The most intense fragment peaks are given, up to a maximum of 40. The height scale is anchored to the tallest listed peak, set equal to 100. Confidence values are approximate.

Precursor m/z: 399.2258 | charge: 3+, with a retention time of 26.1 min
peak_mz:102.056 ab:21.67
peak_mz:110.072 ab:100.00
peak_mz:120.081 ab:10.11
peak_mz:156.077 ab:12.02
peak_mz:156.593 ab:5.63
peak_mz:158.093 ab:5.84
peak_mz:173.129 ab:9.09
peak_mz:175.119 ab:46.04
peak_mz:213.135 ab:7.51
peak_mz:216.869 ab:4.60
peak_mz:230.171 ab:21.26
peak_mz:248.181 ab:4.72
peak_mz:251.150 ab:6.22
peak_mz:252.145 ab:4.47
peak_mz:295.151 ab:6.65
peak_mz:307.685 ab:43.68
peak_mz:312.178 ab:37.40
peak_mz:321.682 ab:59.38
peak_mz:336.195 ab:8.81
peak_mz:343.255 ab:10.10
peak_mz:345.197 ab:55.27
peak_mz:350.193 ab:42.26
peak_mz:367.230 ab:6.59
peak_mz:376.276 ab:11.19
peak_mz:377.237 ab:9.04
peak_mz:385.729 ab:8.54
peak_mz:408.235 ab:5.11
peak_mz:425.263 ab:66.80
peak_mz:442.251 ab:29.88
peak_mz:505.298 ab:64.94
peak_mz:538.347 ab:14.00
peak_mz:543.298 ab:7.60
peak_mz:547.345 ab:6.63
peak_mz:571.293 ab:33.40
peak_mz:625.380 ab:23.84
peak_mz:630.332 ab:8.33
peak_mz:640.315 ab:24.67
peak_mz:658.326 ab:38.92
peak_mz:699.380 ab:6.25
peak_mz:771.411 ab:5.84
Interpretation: (tmt)-DPESILHR
Confidence: 0.99
Modifications: a TMT 6/10/11-plex tag on the N-terminus
Calculated monoisotopic mass: 1194.6560 Da
Precursor error: -0.3 ppm
Explained intensity: 64%
Cleavages seen: 7 of 7
Species: Rattus norvegicus
Precursor neutral mass: 1194.656 Da
Residues the ladder does not order: none
Annotated peaks:
102.056  imm E
110.072  imm H
156.593  y2(2+)
158.093  y1-NH3
175.119  y1
213.135  y3(2+)
230.171  intact tag
251.150  int. LH
252.145  y6(3+)
295.151  y2-NH3
312.178  y2
345.197  b1
408.235  y3-NH3
425.263  y3
442.251  b2
538.347  y4
543.298  a3
571.293  b3
625.380  y5
630.332  a4
640.315  b4-H2O
658.326  b4
771.411  b5

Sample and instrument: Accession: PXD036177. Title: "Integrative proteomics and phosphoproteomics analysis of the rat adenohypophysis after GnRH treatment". Species of origin: Rattus norvegicus. Experimental condition: material: adenohypophysis; multiplexed conditions: negative control and GnRH (gonadorelin) treated. The protease used was trypsin. Setup: Q Exactive HF, HCD.